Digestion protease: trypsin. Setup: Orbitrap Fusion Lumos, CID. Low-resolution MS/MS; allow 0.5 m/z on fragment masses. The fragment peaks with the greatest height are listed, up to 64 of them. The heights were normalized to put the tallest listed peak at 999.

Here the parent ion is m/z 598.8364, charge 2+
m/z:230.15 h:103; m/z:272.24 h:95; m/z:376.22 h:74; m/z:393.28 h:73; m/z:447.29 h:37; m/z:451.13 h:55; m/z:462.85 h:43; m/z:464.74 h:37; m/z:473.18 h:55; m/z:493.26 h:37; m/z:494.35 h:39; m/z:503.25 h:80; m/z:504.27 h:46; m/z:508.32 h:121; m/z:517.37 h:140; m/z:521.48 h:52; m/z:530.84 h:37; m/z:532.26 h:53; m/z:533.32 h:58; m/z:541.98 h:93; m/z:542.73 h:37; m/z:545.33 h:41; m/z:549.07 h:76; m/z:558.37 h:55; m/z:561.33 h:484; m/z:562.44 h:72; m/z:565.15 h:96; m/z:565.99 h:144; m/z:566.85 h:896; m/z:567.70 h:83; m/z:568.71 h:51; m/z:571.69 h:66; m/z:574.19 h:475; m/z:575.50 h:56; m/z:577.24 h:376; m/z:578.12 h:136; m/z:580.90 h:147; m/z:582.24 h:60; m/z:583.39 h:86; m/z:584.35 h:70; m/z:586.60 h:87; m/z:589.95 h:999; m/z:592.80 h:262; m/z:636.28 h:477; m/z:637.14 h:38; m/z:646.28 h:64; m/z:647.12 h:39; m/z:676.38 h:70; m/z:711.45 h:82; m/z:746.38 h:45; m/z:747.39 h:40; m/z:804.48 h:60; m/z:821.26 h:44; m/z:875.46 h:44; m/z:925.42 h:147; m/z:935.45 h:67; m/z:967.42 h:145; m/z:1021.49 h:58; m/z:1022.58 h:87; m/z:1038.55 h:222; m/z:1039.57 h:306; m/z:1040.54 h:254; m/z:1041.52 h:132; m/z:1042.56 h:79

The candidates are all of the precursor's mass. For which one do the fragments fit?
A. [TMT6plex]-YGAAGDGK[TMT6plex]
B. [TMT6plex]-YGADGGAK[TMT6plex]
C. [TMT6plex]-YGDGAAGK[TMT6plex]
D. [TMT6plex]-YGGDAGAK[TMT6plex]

Answer: B
Matched b and y ions: 8 for A, 11 for B, 8 for C and 8 for D.

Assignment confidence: firm
Annotation:
376.22	y1 +K[TMT6plex]
447.29	y2 +A
561.33	y4 +GG
676.38	y5 +D
804.48	y7 +GA
393.28	b1 +[TMT6plex]-Y
521.48	b3 +GA
636.28	b4 +D
821.26	b7 +GGA
503.25	b3-18
493.26	a3
589.95	p-18(2+)
562.44	y4 M+1
637.14	b4 M+1